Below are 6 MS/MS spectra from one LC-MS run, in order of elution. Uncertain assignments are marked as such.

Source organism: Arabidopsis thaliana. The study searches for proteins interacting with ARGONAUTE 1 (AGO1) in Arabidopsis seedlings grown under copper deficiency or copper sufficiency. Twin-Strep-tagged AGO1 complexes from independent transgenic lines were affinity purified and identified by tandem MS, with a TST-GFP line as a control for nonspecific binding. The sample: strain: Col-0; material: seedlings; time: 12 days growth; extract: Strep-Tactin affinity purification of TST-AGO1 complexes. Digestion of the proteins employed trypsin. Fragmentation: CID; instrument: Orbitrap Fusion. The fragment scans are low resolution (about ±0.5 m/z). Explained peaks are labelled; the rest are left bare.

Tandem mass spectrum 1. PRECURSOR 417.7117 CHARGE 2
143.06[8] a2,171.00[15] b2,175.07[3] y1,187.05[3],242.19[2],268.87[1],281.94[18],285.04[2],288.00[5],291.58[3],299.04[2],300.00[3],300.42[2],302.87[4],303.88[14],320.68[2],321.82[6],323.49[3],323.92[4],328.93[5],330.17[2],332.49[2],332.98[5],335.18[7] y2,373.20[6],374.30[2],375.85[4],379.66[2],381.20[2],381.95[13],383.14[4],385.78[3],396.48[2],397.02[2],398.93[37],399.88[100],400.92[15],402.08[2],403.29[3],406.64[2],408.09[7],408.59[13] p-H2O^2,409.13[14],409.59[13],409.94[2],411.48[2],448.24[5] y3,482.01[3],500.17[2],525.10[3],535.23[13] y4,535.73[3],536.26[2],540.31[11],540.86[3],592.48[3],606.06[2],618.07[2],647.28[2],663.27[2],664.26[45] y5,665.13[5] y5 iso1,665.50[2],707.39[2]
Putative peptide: AVESLC[Carbamidomethyl]R - 90%
Calculated monoisotopic mass: 833.4065 Da; Stretches of unproven order: A1-V2

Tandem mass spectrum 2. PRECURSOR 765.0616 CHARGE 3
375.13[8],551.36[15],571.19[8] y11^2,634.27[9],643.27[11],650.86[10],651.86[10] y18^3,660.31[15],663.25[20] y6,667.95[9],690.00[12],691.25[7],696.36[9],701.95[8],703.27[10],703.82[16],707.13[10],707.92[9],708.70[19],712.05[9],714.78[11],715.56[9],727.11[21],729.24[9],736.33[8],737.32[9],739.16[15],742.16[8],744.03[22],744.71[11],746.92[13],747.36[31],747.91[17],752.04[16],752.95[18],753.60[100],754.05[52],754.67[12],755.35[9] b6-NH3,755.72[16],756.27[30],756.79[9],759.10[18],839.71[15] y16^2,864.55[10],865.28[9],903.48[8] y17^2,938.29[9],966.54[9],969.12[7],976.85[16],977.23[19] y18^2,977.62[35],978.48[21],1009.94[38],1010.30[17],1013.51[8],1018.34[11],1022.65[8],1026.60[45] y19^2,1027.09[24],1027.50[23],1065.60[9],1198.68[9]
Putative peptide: QLVFQRPLLGGGYSNNNNSSK - 90%
Calculated monoisotopic mass: 2292.1611 Da; Stretches of unproven order: Q1-L2, R6-G10, G11-N15, N16-K21

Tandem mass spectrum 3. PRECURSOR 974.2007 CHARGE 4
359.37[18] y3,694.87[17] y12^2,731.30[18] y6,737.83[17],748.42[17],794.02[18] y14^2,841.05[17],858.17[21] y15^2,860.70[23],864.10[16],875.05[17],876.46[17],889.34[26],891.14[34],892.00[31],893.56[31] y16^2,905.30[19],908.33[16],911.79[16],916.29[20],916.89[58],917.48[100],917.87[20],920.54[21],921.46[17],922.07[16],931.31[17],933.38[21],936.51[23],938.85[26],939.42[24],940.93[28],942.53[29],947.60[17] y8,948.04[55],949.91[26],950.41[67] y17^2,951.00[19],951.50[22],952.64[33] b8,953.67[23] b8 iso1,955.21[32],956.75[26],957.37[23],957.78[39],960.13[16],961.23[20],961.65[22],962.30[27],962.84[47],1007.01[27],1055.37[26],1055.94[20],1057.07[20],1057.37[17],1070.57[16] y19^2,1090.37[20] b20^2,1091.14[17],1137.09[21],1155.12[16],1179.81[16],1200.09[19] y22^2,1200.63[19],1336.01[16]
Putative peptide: TLM[Oxidation]M[Oxidation]SLQDDDQNAGTTQIIAKPTPNDDDTPFQPSR - 90%
Calculated monoisotopic mass: 3892.7731 Da; Stretches of unproven order: T1-D8, D9-A13, G14-T16, Q17-I18, P22-T23, P24-D27, D28-T29, P30-Q32, P33-R35

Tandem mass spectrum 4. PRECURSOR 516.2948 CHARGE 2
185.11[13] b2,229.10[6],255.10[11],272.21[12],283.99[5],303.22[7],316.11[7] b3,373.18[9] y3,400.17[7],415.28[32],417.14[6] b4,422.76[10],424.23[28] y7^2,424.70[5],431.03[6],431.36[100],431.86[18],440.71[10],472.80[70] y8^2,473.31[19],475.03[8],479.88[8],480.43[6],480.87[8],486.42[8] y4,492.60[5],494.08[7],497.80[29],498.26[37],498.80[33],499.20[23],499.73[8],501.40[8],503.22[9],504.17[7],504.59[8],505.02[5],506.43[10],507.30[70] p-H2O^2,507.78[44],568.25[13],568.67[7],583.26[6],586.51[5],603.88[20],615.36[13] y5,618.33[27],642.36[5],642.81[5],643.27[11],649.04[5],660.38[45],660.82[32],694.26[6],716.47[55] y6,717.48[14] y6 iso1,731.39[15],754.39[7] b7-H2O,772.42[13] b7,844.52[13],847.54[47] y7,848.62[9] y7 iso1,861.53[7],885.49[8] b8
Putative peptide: SPMTELLLK - 99%
Calculated monoisotopic mass: 1030.5733 Da; Stretches of unproven order: none

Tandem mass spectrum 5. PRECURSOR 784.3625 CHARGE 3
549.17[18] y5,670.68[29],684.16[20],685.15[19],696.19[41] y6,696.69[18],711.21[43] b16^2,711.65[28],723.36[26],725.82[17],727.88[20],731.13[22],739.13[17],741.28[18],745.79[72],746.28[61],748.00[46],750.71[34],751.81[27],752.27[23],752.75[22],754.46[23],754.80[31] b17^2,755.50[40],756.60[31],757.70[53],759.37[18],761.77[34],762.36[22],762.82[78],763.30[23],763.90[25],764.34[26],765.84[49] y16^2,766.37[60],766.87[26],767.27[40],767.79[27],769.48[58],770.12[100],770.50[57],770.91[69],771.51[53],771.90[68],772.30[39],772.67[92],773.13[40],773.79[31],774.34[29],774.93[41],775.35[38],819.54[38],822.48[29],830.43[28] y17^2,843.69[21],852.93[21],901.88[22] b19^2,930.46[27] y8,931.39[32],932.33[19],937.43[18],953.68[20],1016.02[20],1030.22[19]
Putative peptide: FGPAVGYEGGNGGGNSSFFSSVTR - 90%
Calculated monoisotopic mass: 2350.0614 Da; Stretches of unproven order: F1-Y7, G9-S16, S20-R24

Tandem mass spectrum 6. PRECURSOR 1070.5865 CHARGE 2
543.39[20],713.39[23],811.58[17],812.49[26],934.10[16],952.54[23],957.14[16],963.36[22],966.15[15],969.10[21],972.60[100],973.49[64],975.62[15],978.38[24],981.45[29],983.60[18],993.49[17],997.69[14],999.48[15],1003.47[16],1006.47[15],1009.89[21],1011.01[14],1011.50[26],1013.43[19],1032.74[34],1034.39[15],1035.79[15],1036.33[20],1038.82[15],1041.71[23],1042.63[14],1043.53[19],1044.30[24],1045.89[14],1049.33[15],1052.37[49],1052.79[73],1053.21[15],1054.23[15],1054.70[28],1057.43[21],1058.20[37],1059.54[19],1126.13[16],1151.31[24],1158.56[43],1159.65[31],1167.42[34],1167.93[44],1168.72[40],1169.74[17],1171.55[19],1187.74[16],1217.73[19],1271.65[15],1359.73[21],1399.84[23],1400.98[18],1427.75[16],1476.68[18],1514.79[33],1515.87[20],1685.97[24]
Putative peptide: unidentified